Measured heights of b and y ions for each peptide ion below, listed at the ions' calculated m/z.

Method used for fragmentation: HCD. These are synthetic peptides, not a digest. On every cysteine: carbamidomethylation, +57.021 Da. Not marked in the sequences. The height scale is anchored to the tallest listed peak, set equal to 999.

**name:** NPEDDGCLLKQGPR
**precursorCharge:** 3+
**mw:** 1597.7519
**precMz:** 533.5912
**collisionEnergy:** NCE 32
#	mz	Int.	Ion
1	175.12	68	y1+
2	212.10	118	b2+
3	272.17	92	y2+
4	293.18	232	y5++
5	329.19	484	y3+
6	341.15	54	b3+
7	349.72	125	y6++
8	406.26	107	y7++
9	456.17	11	b4+
10	457.25	813	y4+
11	486.28	114	y8++
12	514.79	978	y9++
13	572.30	603	y10++
14	585.35	797	y5+
15	629.81	999	y11++
16	694.34	926	y12++
17	698.43	470	y6+
18	742.86	217	y13++
19	811.51	180	y7+
20	971.55	34	y8+
21	1028.57	44	y9+
22	1143.59	31	y10+
23	1258.62	13	y11+
END

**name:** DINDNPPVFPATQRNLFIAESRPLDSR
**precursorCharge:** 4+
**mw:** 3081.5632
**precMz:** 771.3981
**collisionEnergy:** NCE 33
#	mz	Int.	Ion
1	175.12	56	y1+
2	229.12	109	b2+
3	262.15	999	y2+
4	343.16	64	b3+
5	415.73	94	y7++
6	458.19	52	b4+
7	572.23	21	b5+
8	587.31	42	y5+
9	635.01	6	y16+++
10	645.84	7	y11++
11	669.28	6	b6+
12	691.04	75	y18+++
13	702.39	4	y12++
14	740.06	68	y19+++
15	759.41	10	y13++
16	773.09	37	y20+++
17	805.44	213	y21+++
18	830.45	10	y7+
19	837.79	335	y22+++
20	875.80	50	y23+++
21	914.14	9	y24+++
22	952.16	12	y25+++
23	959.49	7	y8+
24	970.49	11	b17++
25	1030.53	8	y9+
26	1036.06	23	y18++
27	1109.59	12	y19++
28	1143.61	5	y10+
29	1159.12	9	y20++
30	1207.65	21	y21++
31	1297.16	7	b23++
32	1792.90	6	b16+
END

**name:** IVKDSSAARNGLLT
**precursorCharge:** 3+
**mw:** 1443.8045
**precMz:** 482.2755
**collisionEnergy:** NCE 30
#	mz	Int.	Ion
1	120.07	999	y1+
2	213.16	292	b2+
3	233.15	208	y2+
4	341.25	14	b3+
5	351.20	7	b7++
6	456.28	63	b4+
7	464.76	17	b9++
8	521.79	32	b10++
9	543.31	135	b5+
10	550.30	689	b11++
11	552.79	72	y11++
12	606.84	751	b12++
13	616.83	33	y12++
14	630.35	17	b6+
15	663.38	137	b13++
16	666.37	11	y13++
17	673.40	15	y6+
18	701.38	10	b7+
19	744.44	23	y7+
20	815.47	11	y8+
21	928.52	20	b9+
22	1042.56	36	b10+
23	1099.59	62	b11+
24	1104.56	9	y11+
25	1212.67	74	b12+
END

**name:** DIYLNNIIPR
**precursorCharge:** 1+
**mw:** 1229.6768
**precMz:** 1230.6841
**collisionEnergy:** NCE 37
#	mz	Int.	Ion
1	175.12	238	y1+
2	229.12	436	b2+
3	272.17	571	y2+
4	385.26	149	y3+
5	392.18	999	b3+
6	498.34	145	y4+
7	505.27	393	b4+
8	612.38	114	y5+
9	619.31	166	b5+
10	726.43	73	y6+
11	733.35	372	b6+
12	839.51	57	y7+
13	846.44	202	b7+
14	1002.57	57	y8+
15	1115.66	550	y9+
END

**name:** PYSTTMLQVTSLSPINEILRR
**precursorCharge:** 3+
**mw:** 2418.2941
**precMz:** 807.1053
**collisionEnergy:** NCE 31
#	mz	Int.	Ion
1	175.12	105	y1+
2	261.12	229	b2+
3	348.16	94	b3+
4	449.20	30	b4+
5	681.29	27	b6+
6	699.91	101	y12++
7	749.44	181	y13++
8	813.47	207	y14++
9	870.01	284	y15++
10	935.53	300	y16++
11	986.06	258	y17++
12	1036.58	248	y18++
13	1080.10	999	y19++
14	1161.63	323	y20++
END

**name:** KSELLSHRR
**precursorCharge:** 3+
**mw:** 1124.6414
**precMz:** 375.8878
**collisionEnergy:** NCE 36
#	mz	Int.	Ion
1	175.12	999	y1+
2	331.22	48	y2+
3	334.70	142	y5++
4	391.24	283	y6++
5	455.76	98	y7++
6	499.28	553	y8++
7	555.31	42	y4+
8	668.40	34	y5+
END

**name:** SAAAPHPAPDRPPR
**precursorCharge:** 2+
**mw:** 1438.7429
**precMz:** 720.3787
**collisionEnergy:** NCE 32
#	mz	Int.	Ion
1	230.11	231	b3+
2	369.22	561	y3+
3	453.25	190	y8++
4	525.33	999	y4+
5	535.26	430	b6+
6	570.31	778	y10++
7	703.35	221	b8+
8	905.50	600	y8+
9	915.43	696	b10+
10	1071.53	231	b11+
END

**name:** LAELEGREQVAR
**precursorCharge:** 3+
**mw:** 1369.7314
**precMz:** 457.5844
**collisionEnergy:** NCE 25
#	mz	Int.	Ion
1	175.12	10	y1+
2	185.13	166	b2+
3	246.16	6	y2+
4	314.17	49	b3+
5	345.22	6	y3+
6	379.72	4	y6++
7	408.23	108	y7++
8	427.26	8	b4+
9	472.75	155	y8++
10	513.76	1	b9++
11	529.29	266	y9++
12	556.30	3	b5+
13	593.81	999	y10++
14	598.82	2	b11++
15	602.33	5	y5+
16	629.33	640	y11++
END

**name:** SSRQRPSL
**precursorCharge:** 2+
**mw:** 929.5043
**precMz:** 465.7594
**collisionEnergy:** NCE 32
#	mz	Int.	Ion
1	132.10	243	y1+
2	175.07	302	b2+
3	219.13	203	y2+
4	308.17	999	b5++
5	316.19	709	y3+
6	331.17	301	b3+
7	378.73	121	y6++
8	400.21	660	b7++
9	472.29	244	y4+
10	600.35	769	y5+
11	615.33	168	b5+
END

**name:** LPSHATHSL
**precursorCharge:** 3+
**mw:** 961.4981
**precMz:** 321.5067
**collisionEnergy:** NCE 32
#	mz	Int.	Ion
1	110.07	999	immonium H
2	132.10	182	y1+
3	219.13	278	y2+
4	333.17	176	y6++
5	356.19	260	y3+
6	376.69	102	y7++
7	416.21	37	b8++
8	457.24	122	y4+
9	528.28	210	y5+
10	665.34	79	y6+
11	752.37	112	y7+
END

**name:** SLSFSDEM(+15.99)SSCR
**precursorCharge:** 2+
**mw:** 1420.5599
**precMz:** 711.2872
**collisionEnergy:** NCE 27
#	mz	Int.	Ion
1	175.12	63	y1+
2	201.12	592	b2+
3	288.16	338	b3+
4	335.15	67	y2+
5	393.15	12	y6++
6	422.18	115	y3+
7	435.22	26	b4+
8	450.66	12	y7++
9	494.18	133	y8++
10	509.21	229	y4+
11	522.26	29	b5+
12	567.71	212	y9++
13	611.23	353	y10++
14	637.28	17	b6+
15	656.25	199	y5+
16	667.77	26	y11++
17	766.33	11	b7+
18	785.29	227	y6+
19	900.32	400	y7+
20	913.36	8	b8+
21	987.35	999	y8+
22	1000.39	4	b9+
23	1134.42	333	y9+
24	1221.45	633	y10+
END

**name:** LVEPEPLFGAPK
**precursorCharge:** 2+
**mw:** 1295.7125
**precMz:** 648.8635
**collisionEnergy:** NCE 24
#	mz	Int.	Ion
1	147.11	149	y1+
2	213.16	707	b2+
3	244.17	140	y2+
4	342.20	351	b3+
5	365.22	84	y7++
6	372.22	177	y4+
7	478.27	451	y9++
8	519.29	84	y5+
9	542.79	183	y10++
10	568.30	52	b5+
11	729.43	279	y7+
12	955.52	999	y9+
13	1084.57	347	y10+
END

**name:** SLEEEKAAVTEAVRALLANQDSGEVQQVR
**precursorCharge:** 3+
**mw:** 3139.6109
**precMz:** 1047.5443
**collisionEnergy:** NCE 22
#	mz	Int.	Ion
1	175.12	457	y1+
2	201.12	110	b2+
3	274.19	110	y2+
4	330.17	83	b3+
5	402.25	205	y3+
6	459.21	174	b4+
7	530.30	217	y4+
8	588.25	343	b5+
9	629.37	210	y5+
10	716.35	232	b6+
11	722.36	92	y13++
12	757.40	70	b14++
13	787.38	317	b7+
14	792.92	130	b15++
15	815.44	85	y7+
16	849.46	511	b16++
17	858.42	306	b8+
18	892.47	259	y16++
19	902.47	713	y8+
20	906.00	899	b17++
21	941.52	532	b18++
22	942.01	540	y17++
23	957.49	353	b9+
24	977.53	328	y18++
25	998.54	402	b19++
26	1017.50	323	y9+
27	1062.57	384	b20++
28	1092.57	722	y20++
29	1120.08	882	b21++
30	1142.11	479	y21++
31	1145.55	97	y10+
32	1163.60	124	b22++
33	1177.62	655	y22++
34	1213.14	999	y23++
35	1256.63	214	b24++
36	1277.19	288	y24++
37	1306.16	255	b25++
38	1330.63	234	y12+
39	1341.71	225	y25++
40	1370.19	122	b26++
41	1406.23	72	y26++
42	1443.72	162	y13+
43	1483.76	292	b28++
END